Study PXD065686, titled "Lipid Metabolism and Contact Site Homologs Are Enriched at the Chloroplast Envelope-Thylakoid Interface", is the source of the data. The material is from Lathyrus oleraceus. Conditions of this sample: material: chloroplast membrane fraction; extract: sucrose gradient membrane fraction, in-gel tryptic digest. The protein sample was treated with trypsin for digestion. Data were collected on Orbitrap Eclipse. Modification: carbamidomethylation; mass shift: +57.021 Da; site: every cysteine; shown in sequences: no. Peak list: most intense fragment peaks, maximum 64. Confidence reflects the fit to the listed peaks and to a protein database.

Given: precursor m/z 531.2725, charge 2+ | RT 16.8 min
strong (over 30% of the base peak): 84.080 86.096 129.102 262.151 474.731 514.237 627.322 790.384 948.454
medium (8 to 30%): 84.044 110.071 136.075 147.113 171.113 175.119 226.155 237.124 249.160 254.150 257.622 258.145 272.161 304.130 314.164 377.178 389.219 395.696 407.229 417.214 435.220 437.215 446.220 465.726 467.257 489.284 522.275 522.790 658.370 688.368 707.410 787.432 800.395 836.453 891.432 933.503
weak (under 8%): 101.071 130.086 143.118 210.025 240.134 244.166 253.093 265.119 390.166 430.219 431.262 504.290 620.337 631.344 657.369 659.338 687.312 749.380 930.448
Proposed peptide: IGTYIHDSR [almost certain]
PTMs: none
Chemical formula: C46H72N14O15
Calculated monoisotopic mass: 1060.5302 Da
Intensity explained: 68%
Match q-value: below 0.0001
From protein: Elongation factor Ts, mitochondrial (EFTS, A0A9D4YQ80)
Protein positions: 898-906
Residues the ladder does not order: none
Peak identities: 86.096: Imm-L/I, 110.071: Imm-H, 136.075: Imm-Y, 143.118: a2, 171.113: b2, 175.119: y1, 237.124: internal-TY-CO, 244.166: a3, 253.093: internal-HD, 254.150: b3-H2O, 257.622: y4++, 262.151: y2, 265.119: internal-TY, 272.161: b3, 314.164: y5++, 377.178: y3, 395.696: y6++, 407.229: a4, 417.214: b4-H2O, 435.220: b4, 437.215: y7-H2O++, 446.220: y7++, 465.726: y8-H2O++, 474.731: y8++, 514.237: y4, 627.322: y5, 790.384: y6, 800.395: b7, 891.432: y7, 930.448: y8-H2O, 948.454: y8
Probable co-eluting peptide: KPEYLGVQK/2 at m/z 531.30, with 147.113: y1, 226.155: b2, 431.262: y4, 631.344: b5, 688.368: b6, 707.410: y6, 787.432: b7, 836.453: y7, 933.503: y8